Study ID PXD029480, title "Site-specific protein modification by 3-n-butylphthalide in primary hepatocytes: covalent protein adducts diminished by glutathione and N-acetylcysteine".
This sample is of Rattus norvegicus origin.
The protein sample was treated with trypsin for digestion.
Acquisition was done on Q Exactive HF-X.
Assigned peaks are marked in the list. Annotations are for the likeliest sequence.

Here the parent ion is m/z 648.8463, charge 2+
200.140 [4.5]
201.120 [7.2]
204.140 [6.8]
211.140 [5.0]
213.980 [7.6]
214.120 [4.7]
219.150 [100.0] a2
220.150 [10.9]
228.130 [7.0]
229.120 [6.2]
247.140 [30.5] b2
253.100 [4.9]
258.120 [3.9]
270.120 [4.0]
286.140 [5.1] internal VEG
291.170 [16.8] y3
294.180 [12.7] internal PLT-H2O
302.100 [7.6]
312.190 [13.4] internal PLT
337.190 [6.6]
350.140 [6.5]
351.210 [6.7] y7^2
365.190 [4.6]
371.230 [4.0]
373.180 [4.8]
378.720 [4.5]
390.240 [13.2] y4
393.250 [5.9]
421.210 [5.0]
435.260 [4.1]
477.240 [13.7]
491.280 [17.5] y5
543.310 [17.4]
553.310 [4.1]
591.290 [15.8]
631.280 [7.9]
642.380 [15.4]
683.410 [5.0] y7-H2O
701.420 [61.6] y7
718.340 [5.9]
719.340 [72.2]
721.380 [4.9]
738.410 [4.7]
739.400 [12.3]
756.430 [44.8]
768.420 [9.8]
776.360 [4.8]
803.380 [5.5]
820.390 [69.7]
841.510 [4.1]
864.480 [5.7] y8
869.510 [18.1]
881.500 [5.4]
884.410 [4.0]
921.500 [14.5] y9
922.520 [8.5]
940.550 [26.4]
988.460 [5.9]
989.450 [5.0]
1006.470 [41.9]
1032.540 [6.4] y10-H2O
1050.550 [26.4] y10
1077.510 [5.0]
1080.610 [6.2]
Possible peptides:
#1 FVEGYPLTVSGK	99%
Modifications: none
Calculated mass: 1295.6762 Da
Error: +1.5 ppm
Explained intensity: 37%
Backbone bonds with an ion: 7 of 11
Measured neutral mass: 1295.678 Da
Termini: one end was not made by the enzyme
Order not shown by the fragments: F1-V2, P6-L7, S10-K12